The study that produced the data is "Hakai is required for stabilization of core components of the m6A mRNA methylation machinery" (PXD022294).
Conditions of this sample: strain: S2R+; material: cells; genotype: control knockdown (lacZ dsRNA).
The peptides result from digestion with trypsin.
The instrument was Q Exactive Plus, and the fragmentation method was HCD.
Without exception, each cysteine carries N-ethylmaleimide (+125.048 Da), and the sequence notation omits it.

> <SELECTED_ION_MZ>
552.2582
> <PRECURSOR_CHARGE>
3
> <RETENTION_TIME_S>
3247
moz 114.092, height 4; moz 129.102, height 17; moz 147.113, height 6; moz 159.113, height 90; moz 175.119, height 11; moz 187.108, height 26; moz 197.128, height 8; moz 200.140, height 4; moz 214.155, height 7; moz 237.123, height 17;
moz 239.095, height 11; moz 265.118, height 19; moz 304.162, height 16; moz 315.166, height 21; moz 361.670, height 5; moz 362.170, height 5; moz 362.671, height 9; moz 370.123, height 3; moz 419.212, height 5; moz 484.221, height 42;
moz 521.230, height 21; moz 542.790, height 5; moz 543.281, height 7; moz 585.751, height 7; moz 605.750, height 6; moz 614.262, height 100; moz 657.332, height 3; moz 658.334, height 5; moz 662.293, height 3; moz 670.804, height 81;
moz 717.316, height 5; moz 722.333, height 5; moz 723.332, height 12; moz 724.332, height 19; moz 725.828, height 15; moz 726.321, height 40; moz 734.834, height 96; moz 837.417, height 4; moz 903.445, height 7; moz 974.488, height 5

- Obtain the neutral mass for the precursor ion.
  (m/z − 1.00728) × 3 = 1653.753 Da.

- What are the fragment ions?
  * 175.119 = y1 +R
* 304.162 = y2 +E
* 521.230 = y7++
* 585.751 = y8++ +E
* 614.262 = y9++ +G
* 670.804 = y10++ +I
* 734.834 = y11++ +Q
* 187.108 = b2 +SV
* 315.166 = b3 +Q
* 605.750 = y9-NH3++
* 662.293 = y10-NH3++
* 725.828 = y11-H2O++
* 726.321 = y11-NH3++
* 159.113 = a2

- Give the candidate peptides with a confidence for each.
  SVQIGESCHREER
Confidence in the match: high, 99%
Also possible: none in contention